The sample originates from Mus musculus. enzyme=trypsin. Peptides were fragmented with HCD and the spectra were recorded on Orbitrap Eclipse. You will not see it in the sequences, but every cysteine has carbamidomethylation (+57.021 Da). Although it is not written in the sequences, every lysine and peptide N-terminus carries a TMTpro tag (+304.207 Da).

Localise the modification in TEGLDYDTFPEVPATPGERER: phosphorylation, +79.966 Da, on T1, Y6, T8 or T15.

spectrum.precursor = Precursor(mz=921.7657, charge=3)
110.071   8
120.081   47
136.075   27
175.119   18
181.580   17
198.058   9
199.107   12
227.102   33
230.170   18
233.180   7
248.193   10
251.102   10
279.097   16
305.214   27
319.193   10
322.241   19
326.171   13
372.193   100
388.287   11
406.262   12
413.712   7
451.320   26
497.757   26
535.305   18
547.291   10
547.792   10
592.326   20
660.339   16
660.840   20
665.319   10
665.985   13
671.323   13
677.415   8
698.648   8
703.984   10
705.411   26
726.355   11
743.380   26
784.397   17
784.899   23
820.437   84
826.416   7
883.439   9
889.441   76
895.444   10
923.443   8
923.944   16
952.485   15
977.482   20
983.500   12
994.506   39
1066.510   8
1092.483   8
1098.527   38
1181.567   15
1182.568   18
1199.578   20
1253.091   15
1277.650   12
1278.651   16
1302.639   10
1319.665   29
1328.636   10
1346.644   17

The residue carrying it is T15: TEGLDYDTFPEVPAT[Phospho]PGERER. Ion(s) y9 at 1092.483, b8 at 1199.578 and b9 at 1346.644: match for T15, no match for T8. T15 accounts for b7 at 1098.527, b8 at 1199.578 and b9 at 1346.644, which Y6 cannot do. The assignment to T15 agrees with b4 at 705.411, b5 at 820.437 and b7 at 1098.527, while the assignment to T1 does not.

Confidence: confident
Annotation:
ion	m/z
y1	175.119
y6	743.380
y6++	372.193
y9	1092.483
b1	406.262
b2	535.305
b3	592.326
b4	705.411
b5	820.437
b6	983.500
b7	1098.527
b8	1199.578
b9	1346.644
y6-NH3	726.355
y7-H3PO4	826.416
y7-H3PO4++	413.712
y9-H3PO4	994.506
y9-H3PO4++	497.757
y10-H3PO4++	547.291
y12-H3PO4	1319.665
y12-H3PO4++	660.339
y14-H3PO4++	784.397
y16-H3PO4++	923.443
b8-H2O	1181.567
b9-H2O	1328.636
a4	677.415
int PE-CO	199.107
int PE	227.102
int DY-CO	251.102
int DY	279.097
int PEV	326.171
F immonium	120.081
Y immonium	136.075
cleaved tag	305.214
y10-H3PO4++ 13C	547.792
y12-H3PO4++ 13C	660.840
y14-H3PO4++ 13C	784.899
y16-H3PO4++ 13C	923.944
b8-H2O 13C	1182.568